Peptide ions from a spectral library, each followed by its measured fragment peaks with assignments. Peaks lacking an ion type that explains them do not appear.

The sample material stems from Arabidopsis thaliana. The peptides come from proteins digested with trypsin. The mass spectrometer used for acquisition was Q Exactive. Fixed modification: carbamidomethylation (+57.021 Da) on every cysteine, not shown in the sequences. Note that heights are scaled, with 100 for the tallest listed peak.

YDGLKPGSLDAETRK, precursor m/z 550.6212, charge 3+
{129.103, 93} y1-H2O+,{130.086, 9} y1-NH3+,{136.076, 100} Imm-Y,{147.113, 16} y1+,{251.104, 17} a2+,{279.098, 12} b2+
{336.120, 8} b3+,{404.263, 12} y3+,{533.303, 8} y4+,{537.285, 12} y10++,{587.318, 10} y5-NH3+,{601.333, 13} y11++
{604.342, 16} y5+,{686.378, 16} y13++,{719.370, 22} y6+,{743.896, 15} y14++,{1073.560, 47} y10+
Conf.: confident, 99%